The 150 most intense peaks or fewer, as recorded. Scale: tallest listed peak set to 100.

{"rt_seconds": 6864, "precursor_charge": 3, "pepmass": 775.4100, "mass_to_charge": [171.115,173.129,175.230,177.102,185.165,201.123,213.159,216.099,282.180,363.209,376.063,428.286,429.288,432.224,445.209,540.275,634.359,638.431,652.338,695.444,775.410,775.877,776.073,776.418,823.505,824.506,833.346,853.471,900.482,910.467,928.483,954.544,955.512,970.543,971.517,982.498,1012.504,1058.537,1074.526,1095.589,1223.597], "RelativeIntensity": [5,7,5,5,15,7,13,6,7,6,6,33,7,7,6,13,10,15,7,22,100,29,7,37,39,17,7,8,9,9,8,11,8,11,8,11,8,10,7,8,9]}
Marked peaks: y4 at 428.286; y6 at 638.431; y7 at 695.444; y9 at 823.505; y10 at 970.543; y13^2 at 634.359; b2 at 213.159; b9 at 928.483; b3-18 at 282.180; b9-18 at 910.467; b12-18 at 1223.597; a2 at 185.165; precursor^3 at 775.410; int SI-28 at 173.129; int SI at 201.123; int SQ at 216.099; int PSIM[Oxidation] at 445.209; y4+i at 429.288; y9+i at 824.506
Rank 1: IVSWSQAGVEPSIM[Oxidation]GAGPIPAIK, probability 0.90
PTMs: oxidation on M14; Elemental formula: C105H170N26O31S; Theoretical neutral mass: 2323.2246 Da; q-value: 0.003; Protein's organism: Cricetulus griseus; Measured neutral mass: 2323.208 Da; Residues the ladder does not order: I1-V2, S3-V9, P11-I13, G15-A16, P18-I19, P20-K23

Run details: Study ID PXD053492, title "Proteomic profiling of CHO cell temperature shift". The sample derives from Cricetulus griseus. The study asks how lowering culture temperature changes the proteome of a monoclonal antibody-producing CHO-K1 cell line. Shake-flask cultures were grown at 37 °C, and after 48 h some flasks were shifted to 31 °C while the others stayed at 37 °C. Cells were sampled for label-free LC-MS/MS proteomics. Conditions of this sample: strain: CHO-K1 (monoclonal antibody producing); material: cells; medium: SFM-II; treatment: temperature shift to 31 °C. The sample was digested using trypsin. MS instrument: Orbitrap Eclipse | fragmentation: HCD.